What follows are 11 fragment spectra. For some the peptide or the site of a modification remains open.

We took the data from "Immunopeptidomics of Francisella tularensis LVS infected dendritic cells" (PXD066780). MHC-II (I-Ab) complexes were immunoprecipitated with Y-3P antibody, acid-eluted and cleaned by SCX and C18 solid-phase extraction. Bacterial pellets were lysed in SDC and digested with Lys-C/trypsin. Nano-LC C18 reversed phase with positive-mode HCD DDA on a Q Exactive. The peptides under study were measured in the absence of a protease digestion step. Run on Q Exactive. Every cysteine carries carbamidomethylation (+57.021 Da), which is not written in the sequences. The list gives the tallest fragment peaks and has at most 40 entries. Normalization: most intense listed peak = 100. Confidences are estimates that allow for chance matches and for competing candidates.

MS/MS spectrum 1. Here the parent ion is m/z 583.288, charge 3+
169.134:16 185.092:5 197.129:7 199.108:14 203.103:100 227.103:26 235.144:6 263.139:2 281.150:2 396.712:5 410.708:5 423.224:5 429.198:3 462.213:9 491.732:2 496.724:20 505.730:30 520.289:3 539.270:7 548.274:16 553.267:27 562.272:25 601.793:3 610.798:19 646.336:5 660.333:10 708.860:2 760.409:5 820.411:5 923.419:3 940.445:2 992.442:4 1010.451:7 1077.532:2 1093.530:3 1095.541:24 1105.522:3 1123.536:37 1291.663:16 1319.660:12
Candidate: no confident match

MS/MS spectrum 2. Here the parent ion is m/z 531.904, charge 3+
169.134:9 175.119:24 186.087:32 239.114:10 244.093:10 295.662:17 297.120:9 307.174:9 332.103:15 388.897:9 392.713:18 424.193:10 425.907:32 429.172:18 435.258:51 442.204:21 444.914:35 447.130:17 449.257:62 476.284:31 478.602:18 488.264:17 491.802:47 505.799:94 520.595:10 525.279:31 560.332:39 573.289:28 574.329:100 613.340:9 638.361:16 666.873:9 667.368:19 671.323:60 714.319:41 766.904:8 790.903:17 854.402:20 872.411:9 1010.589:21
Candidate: CGNDFKESTIHTQG
Estimated probability: 90%
Competing matches: none found
Fragment ions: 442.204 -> y4, 872.411 -> y8, 332.103 -> b3 +CGN, 447.130 -> b4 +D, 186.087 -> y2-18, 424.193 -> y4-18, 854.402 -> y8-18

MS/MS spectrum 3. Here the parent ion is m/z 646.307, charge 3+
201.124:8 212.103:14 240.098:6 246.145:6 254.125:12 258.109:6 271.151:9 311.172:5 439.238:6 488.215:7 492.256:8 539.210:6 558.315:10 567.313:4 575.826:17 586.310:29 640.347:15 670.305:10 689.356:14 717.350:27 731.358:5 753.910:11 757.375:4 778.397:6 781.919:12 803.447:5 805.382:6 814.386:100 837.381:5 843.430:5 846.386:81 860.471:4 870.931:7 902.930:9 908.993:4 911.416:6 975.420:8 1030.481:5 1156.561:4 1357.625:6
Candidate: NRPAFMPSEGRM(+15.99)VSDIN
Estimated probability: 90%
Competing matches: none found
Fragment ions: 246.145 -> y2 +IN, 271.151 -> b2 +NR, 439.238 -> b4 +PA, 586.310 -> b5 +F, 717.350 -> b6 +M, 1030.481 -> b9 +PSE, 846.386 -> b15(2+), 902.930 -> b16(2+) +I, 843.430 -> y8-64, 1156.561 -> y11-64, 254.125 -> b2-17, 837.381 -> b15-18(2+), 558.315 -> a5, 689.356 -> a6

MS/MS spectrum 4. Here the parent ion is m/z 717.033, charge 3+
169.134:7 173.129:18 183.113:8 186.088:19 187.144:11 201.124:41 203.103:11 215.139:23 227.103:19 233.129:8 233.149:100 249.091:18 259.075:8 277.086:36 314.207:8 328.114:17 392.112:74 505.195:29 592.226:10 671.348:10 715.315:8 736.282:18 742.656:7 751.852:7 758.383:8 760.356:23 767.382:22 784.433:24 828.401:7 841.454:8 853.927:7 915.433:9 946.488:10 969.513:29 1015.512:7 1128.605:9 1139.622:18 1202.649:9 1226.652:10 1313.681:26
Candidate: M(+15.99)EDLSSGLGVTRQELGQVTL
Estimated probability: 90%
Competing matches: none found
Fragment ions: 233.149 -> y2 +TL, 277.086 -> b2 +M(+15.99)E, 392.112 -> b3 +D, 505.195 -> b4 +L, 592.226 -> b5 +S, 736.282 -> b7 +SG, 760.356 -> b14(2+), 215.139 -> y2-18, 314.207 -> y3-18, 259.075 -> b2-18, 328.114 -> b3-64, 249.091 -> a2, 173.129 -> internal LS-28, 183.113 -> internal LS-18, 186.088 -> internal GQ, 201.124 -> internal LS

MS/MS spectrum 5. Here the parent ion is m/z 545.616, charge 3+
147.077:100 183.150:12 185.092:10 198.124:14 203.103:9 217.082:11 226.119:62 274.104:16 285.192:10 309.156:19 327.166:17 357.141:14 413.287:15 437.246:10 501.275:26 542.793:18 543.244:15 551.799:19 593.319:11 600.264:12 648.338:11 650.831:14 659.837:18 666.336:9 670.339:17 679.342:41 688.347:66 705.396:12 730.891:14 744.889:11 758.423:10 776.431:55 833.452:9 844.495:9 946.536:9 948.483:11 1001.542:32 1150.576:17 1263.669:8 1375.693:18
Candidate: KGVKYEAPQTTDGLAG
Estimated probability: 99%
Competing matches: none found
Fragment ions: 147.077 -> y2 +AG, 285.192 -> b3 +KGV, 413.287 -> b4 +K, 705.396 -> b6 +YE, 776.431 -> b7 +A, 437.246 -> b8(2+) +P, 1001.542 -> b9 +Q, 501.275 -> b9(2+), 551.799 -> b10(2+) +T, 659.837 -> b12(2+) +TD, 1375.693 -> b13 +G, 688.347 -> b13(2+), 744.889 -> b14(2+) +L, 758.423 -> b7-18, 542.793 -> b10-18(2+), 593.319 -> b11-18(2+), 650.831 -> b12-18(2+), 679.342 -> b13-18(2+), 185.092 -> internal TT-18, 198.124 -> internal PQ-28, 203.103 -> internal TT, 217.082 -> internal TD, 226.119 -> internal PQ, 274.104 -> internal TDG, 309.156 -> internal PQT-18, 327.166 -> internal PQT, 543.244 -> internal PQTTD, 600.264 -> internal PQTTDG

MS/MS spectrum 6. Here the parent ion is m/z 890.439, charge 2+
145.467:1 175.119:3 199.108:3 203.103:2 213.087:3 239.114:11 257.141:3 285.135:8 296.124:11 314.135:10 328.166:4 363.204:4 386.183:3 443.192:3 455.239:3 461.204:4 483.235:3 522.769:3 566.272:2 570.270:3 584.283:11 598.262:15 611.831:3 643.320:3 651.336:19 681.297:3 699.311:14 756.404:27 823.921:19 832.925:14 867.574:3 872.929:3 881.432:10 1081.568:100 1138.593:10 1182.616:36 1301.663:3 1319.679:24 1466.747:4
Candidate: DPTFHTPLDLYAYAR
Estimated probability: 99%
Competing matches: none found
Fragment ions: 175.119 -> y1 +R, 643.320 -> y5, 756.404 -> y6 +L, 1081.568 -> y9 +PLD, 1182.616 -> y10 +T, 1319.679 -> y11 +H, 1466.747 -> y12 +F, 832.925 -> y14(2+) +PT, 213.087 -> b2 +DP, 314.135 -> b3 +T, 461.204 -> b4 +F, 598.262 -> b5 +H, 699.311 -> b6 +T, 1301.663 -> y11-18, 651.336 -> y11-18(2+), 823.921 -> y14-18(2+), 296.124 -> b3-18, 443.192 -> b4-18, 681.297 -> b6-18, 570.270 -> a5, 881.432 -> prec-18(2+), 199.108 -> internal PT, 239.114 -> internal HT, 257.141 -> internal FH-28, 285.135 -> internal FH, 386.183 -> internal TFH, 483.235 -> internal PTFH, 584.283 -> internal PTFHT

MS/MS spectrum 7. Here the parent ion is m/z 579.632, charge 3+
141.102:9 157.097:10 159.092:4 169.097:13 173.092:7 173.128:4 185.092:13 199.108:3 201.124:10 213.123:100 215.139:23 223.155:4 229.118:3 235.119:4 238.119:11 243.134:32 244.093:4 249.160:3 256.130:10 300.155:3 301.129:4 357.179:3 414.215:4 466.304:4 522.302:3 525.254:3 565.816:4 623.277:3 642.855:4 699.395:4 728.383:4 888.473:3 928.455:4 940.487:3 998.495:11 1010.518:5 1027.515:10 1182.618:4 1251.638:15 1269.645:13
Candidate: IEVDQIYHLASPASPP
Estimated probability: 90%
Competing matches: none found
Fragment ions: 213.123 -> y2 +PP, 300.155 -> y3 +S, 243.134 -> b2 +IE, 998.495 -> b8, 1182.618 -> b10 +LA, 1269.645 -> b11 +S, 1251.638 -> b11-18, 215.139 -> a2, 141.102 -> internal PA-28, 157.097 -> internal SP-28, 169.097 -> internal PA, 185.092 -> internal SP, 201.124 -> internal EV-28, 229.118 -> internal EV, 238.119 -> internal ASP-18, 244.093 -> internal DQ, 256.130 -> internal ASP, 301.129 -> internal YH, 357.179 -> internal DQI, 414.215 -> internal IYH

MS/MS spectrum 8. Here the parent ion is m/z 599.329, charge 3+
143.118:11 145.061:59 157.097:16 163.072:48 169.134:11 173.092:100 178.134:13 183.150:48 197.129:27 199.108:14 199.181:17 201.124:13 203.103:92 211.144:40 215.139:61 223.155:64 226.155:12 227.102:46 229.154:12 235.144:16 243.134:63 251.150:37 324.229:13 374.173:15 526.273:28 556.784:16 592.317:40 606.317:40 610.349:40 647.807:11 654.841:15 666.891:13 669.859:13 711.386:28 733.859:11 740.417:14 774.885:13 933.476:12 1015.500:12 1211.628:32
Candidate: LEMYKVHNPVPLIVGS
Estimated probability: 99%
Competing matches: none found
Fragment ions: 163.072 -> y2 +GS, 243.134 -> b2 +LE, 374.173 -> b3 +M, 1015.500 -> b8, 556.784 -> b9(2+) +P, 1211.628 -> b10 +V, 606.317 -> b10(2+), 654.841 -> b11(2+) +P, 711.386 -> b12(2+) +L, 145.061 -> y2-18, 215.139 -> a2, 324.229 -> internal PLI

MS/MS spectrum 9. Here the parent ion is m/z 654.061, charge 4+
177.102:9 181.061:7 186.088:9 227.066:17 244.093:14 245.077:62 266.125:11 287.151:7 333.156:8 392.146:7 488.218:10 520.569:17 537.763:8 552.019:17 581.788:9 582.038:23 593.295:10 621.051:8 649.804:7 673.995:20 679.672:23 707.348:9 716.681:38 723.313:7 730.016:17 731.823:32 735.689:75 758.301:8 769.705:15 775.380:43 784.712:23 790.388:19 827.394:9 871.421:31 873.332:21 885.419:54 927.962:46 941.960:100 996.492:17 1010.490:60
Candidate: (-17.03)-QEMEKEDRRYNPPIIHQGFQD
Estimated probability: 99%
Competing matches: none found
Fragment ions: 758.301 -> b6, 873.332 -> b7 +D, 731.823 -> b11(2+), 488.218 -> b11(3+), 520.569 -> b12(3+) +P, 885.419 -> b14(2+) +PI, 941.960 -> b15(2+) +I, 1010.490 -> b16(2+) +H, 673.995 -> b16(3+), 716.681 -> b17(3+) +Q, 735.689 -> b18(3+) +G, 784.712 -> b19(3+) +F, 827.394 -> b20(3+) +Q, 244.093 -> y2-18, 245.077 -> y2-17, 392.146 -> y3-17, 723.313 -> b11-17(2+), 649.804 -> prec-17(4+), 186.088 -> internal QG, 266.125 -> internal HQ, 333.156 -> internal QGF

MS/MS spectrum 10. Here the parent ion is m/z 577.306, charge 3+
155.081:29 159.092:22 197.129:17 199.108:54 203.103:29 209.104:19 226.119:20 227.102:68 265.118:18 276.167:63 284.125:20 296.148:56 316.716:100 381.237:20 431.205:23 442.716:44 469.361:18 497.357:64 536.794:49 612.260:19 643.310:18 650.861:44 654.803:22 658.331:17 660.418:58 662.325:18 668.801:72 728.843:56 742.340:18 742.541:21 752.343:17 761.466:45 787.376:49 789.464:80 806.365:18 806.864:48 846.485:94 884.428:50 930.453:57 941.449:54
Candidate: RKIVYEGPELNHAFG
Estimated probability: 99%
Competing matches: none found
Fragment ions: 431.205 -> y4, 658.331 -> y6 +LN, 787.376 -> y7 +E, 884.428 -> y8 +P, 442.716 -> y8(2+), 941.449 -> y9 +G, 497.357 -> b4, 660.418 -> b5 +Y, 789.464 -> b6 +E, 846.485 -> b7 +G, 536.794 -> b9(2+) +PE, 469.361 -> a4, 761.466 -> a6, 284.125 -> internal EGP, 662.325 -> internal PELNHA

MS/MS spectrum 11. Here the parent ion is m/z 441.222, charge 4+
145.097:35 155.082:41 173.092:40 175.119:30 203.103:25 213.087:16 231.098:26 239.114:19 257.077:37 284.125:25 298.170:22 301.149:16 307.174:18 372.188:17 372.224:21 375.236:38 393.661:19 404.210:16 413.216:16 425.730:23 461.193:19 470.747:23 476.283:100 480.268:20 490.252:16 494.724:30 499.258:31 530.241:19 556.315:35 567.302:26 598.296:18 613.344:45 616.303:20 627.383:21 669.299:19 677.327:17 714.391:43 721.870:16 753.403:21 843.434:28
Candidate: ATEEKYHEALAKGDVT
Estimated probability: 60%
Competing matches: another sequence or form (40%)
Fragment ions: 173.092 -> b2 +AT, 494.724 -> b8(2+), 530.241 -> b9(2+) +A, 721.870 -> y13-18(2+), 155.082 -> b2-18, 284.125 -> b3-18, 145.097 -> a2